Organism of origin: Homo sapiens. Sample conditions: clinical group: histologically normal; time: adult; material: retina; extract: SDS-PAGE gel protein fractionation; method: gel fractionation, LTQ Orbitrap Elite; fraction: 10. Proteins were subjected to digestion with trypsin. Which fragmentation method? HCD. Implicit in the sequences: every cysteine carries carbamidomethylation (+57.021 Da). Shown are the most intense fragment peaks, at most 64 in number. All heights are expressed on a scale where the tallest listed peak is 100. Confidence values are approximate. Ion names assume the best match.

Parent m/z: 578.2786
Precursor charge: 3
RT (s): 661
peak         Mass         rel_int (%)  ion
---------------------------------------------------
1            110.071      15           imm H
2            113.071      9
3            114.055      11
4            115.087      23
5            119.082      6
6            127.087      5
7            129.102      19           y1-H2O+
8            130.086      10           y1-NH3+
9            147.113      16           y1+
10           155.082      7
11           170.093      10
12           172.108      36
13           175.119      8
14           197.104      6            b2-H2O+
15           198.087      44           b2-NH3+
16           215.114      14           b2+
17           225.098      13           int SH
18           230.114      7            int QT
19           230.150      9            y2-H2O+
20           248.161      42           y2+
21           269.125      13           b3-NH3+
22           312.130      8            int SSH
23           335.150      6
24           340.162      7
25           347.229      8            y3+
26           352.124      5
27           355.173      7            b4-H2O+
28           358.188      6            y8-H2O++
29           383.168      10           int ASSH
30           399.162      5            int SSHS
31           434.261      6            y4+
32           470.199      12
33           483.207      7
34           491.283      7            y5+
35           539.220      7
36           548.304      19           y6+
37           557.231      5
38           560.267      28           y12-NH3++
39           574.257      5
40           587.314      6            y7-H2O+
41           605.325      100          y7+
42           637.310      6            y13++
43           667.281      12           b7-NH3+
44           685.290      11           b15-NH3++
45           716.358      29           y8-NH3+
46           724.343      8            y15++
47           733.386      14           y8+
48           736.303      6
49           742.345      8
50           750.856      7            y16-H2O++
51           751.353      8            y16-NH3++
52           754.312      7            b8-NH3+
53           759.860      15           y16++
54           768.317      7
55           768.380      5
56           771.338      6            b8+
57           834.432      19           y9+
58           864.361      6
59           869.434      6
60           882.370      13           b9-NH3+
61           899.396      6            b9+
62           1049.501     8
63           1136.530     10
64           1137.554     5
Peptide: GR(cit)ASSHSSQTQGGGSVTK
Confidence in the match: almost certain, 99%
Competing matches: none
Modified residues: citrullination on R2
Molecular formula: C67H113N25O29
Monoisotopic mass: 1731.8136 Da
Precursor mass error: +0.2 ppm
From protein: Prelamin-A/C (LMNA, P02545)
Location: 400-417
Order not shown by the fragments: G1-R2, H6-S8